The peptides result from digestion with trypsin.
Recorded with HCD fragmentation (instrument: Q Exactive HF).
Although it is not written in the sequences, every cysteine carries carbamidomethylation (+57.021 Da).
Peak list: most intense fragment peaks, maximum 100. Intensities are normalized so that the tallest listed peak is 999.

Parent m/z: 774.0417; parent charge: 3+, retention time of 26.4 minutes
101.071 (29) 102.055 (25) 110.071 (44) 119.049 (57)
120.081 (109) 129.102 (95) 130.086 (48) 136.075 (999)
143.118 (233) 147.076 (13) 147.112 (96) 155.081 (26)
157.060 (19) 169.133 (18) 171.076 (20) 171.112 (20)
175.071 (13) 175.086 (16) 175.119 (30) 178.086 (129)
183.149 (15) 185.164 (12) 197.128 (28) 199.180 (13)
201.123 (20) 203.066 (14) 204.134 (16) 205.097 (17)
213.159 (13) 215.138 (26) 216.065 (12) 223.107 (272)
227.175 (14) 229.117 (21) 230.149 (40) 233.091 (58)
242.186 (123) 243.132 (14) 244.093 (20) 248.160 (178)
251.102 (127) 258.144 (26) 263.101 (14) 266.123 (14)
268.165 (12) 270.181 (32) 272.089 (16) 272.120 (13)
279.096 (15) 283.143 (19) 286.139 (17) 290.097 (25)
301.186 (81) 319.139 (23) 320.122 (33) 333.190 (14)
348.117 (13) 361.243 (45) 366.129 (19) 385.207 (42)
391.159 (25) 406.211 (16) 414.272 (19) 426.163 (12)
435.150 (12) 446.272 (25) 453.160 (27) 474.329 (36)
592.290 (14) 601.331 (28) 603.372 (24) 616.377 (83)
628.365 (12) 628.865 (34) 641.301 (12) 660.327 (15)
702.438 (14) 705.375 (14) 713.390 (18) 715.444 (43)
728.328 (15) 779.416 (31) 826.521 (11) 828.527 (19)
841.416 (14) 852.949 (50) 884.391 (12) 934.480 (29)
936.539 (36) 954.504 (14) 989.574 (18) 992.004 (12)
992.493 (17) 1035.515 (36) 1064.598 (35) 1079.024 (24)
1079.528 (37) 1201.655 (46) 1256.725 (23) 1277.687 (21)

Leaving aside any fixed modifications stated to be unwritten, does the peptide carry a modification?
No, nothing to report.

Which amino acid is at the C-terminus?
Residue: lysine (K).

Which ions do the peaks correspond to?
147.112 = y1+ +K, 248.160 = y2+ +T, 361.243 = y3+ +I, 474.329 = y4+ +L, 603.372 = y5+ +E, 702.438 = y6+ +V, 936.539 = y8+ +YA, 1064.598 = y9+ +Q, 1201.655 = y10+ +H, 601.331 = y10++, 779.416 = y13++ +DQL, 852.949 = y14++ +F, 934.480 = y15++ +Y, 1035.515 = y17++ +SD, 1079.024 = y18++ +S, 251.102 = b2+ +YS, 453.160 = b4+ +SD, 129.102 = y1-H2O+, 130.086 = y1-NH3+, 230.149 = y2-H2O+, 713.390 = y12-NH3++, 233.091 = b2-H2O+, 320.122 = b3-H2O+, 435.150 = b4-H2O+, 223.107 = a2+, 143.118 = internal-AV-CO, 147.076 = internal-SS-CO, 157.060 = internal-SS-H2O, 171.112 = internal-AV, 175.071 = internal-SS, 197.128 = internal-IT-H2O, 199.180 = internal-LI-CO, 201.123 = internal-VE-CO, 203.066 = internal-SD, 215.138 = internal-IT, 227.175 = internal-LI, 229.117 = internal-VE, 243.132 = internal-EL, 244.093 = internal-DQ, 263.101 = internal-FD, 266.123 = internal-HQ, 272.089 = internal-SSD-H2O, 279.096 = internal-DY, 290.097 = internal-SSD, 348.117 = internal-SDY-H2O, 366.129 = internal-SDY, 391.159 = internal-FDQ, 426.163 = internal-DYF, 101.071 = imm(Q), 102.055 = imm(E), 110.071 = imm(H), 120.081 = imm(F), 136.075 = imm(Y), 1079.528 = y18++ iso1

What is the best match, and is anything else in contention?
* YSSDYFDQLHQYAVELITK [99%]

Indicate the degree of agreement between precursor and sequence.
The error is -1.1 ppm, given a calculated m/z of 774.0426.

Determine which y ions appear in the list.
y1, y2, y3, y4, y5, y6, y8, y9, y10, y13, y14, y15, y17 and y18.

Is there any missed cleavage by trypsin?
Zero.